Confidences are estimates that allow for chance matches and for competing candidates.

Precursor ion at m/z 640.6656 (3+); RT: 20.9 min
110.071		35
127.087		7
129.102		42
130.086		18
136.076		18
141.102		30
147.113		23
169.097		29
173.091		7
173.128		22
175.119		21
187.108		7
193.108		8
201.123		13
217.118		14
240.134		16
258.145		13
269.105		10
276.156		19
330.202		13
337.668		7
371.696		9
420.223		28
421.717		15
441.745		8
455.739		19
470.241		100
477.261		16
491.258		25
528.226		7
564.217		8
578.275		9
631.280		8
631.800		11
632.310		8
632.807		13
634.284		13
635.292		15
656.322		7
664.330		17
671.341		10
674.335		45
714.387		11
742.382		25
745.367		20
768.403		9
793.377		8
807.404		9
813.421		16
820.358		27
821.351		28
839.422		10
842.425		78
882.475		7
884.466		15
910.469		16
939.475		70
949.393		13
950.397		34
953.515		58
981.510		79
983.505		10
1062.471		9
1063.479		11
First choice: RKQEEAPAAPPAPTAEEK
Conf.: firm
Chemical formula: C82H134N24O29; Calculated mass: 1918.9749 Da; Backbone bonds with an ion: 10 of 17; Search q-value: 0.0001; Measured neutral mass: 1918.975 Da; Order not shown by the fragments: R1-E5, P13-E16
Assignments:
110.071		35 (unknown)
127.087		7 (unknown)
129.102		42 (y1-H2O)
130.086		18 (y1-NH3)
136.076		18 (unknown)
141.102		30 (AP-CO internal)
147.113		23 (y1)
169.097		29 (AP internal)
173.091		7 (TA internal)
173.128		22 (unknown)
175.119		21 (unknown)
187.108		7 (unknown)
193.108		8 (unknown)
201.123		13 (unknown)
217.118		14 (unknown)
240.134		16 (APA internal)
258.145		13 (y2-H2O)
269.105		10 (unknown)
276.156		19 (y2)
330.202		13 (unknown)
337.668		7 (y6²⁺)
371.696		9 (b6²⁺)
420.223		28 (b7²⁺)
421.717		15 (y8²⁺)
441.745		8 (unknown)
455.739		19 (b8²⁺)
470.241		100 (y9²⁺)
477.261		16 (unknown)
491.258		25 (b9²⁺)
528.226		7 (PTAEE internal)
564.217		8 (unknown)
578.275		9 (unknown)
631.280		8 (unknown)
631.800		11 (unknown)
632.310		8 (unknown)
632.807		13 (unknown)
634.284		13 (unknown)
635.292		15 (unknown)
656.322		7 (y6-H2O)
664.330		17 (unknown)
671.341		10 (b5)
674.335		45 (y6)
714.387		11 (a6)
742.382		25 (b6)
745.367		20 (y7)
768.403		9 (unknown)
793.377		8 (unknown)
807.404		9 (unknown)
813.421		16 (unknown)
820.358		27 (unknown)
821.351		28 (unknown)
839.422		10 (b7)
842.425		78 (y8)
882.475		7 (a8)
884.466		15 (unknown)
910.469		16 (b8)
939.475		70 (y9)
949.393		13 (unknown)
950.397		34 (unknown)
953.515		58 (a9)
981.510		79 (b9)
983.505		10 (unknown)
1062.471		9 (unknown)
1063.479		11 (unknown)

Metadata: The digestion used trypsin. The instrument was Q Exactive HF.